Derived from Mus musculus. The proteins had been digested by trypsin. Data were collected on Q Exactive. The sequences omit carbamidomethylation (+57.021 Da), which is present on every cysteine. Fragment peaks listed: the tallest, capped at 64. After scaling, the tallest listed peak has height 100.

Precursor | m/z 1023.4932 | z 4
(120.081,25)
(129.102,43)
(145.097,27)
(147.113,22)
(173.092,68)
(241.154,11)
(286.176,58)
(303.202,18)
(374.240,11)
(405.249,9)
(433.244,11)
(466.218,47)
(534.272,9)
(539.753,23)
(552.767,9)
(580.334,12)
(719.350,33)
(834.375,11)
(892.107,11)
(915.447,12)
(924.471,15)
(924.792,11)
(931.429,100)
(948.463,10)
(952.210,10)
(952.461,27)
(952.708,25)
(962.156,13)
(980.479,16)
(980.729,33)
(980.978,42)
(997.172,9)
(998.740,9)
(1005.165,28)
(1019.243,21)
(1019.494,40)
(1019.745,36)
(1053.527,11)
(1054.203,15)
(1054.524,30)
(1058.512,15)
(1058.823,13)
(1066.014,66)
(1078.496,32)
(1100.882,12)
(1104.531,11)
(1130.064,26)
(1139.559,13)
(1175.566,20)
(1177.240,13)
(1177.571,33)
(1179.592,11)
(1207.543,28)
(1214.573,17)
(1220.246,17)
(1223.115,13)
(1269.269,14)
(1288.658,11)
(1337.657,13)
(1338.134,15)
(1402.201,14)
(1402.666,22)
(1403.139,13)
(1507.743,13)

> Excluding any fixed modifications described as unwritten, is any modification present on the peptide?
No, there is none to report.

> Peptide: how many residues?
Its length is 38 residues.

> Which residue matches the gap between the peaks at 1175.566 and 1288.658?
The step is 113.092; leucine or isoleucine (L/I) has residue mass 113.084 and matches it.

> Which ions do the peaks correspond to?
y1 at 147.113 | y3 at 303.202 | y4 at 374.240 | y5 at 534.272 | y7 at 719.350 | y8 at 834.375 | y9 at 931.429 | y9^2 at 466.218 | y10 at 1078.496 | y10^2 at 539.753 | y11 at 1207.543 | y20^2 at 1066.014 | y21^2 at 1130.064 | y22^2 at 1179.592 | y23^2 at 1223.115 | y25^2 at 1337.657 | y25^3 at 892.107 | y31^3 at 1100.882 | y33^3 at 1177.240 | y34^3 at 1220.246 | y35^3 at 1269.269 | y35^4 at 952.210 | y36^4 at 980.479 | b2 at 173.092 | b3 at 286.176 | b4 at 433.244 | b10 at 1104.531 | b10^2 at 552.767 | b11 at 1175.566 | b12 at 1288.658 | b18^2 at 980.978 | b27^3 at 962.156 | b28^3 at 1005.165 | b29^3 at 1054.203 | y1-H2O at 129.102 | a2 at 145.097 | a4 at 405.249 | p-NH3^4 at 1019.243 | imm(F) at 120.081 | y35^4 isotope at 952.461 | y35^4 2nd isotope at 952.708 | y36^4 isotope at 980.729 | p-NH3^4 isotope at 1019.494 | p-NH3^4 2nd isotope at 1019.745 | y33^3 isotope at 1177.571

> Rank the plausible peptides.
TALFENDKNAAIENDSVKPTRPSSNAIEFPDANCAGVK
ID confidence: 99%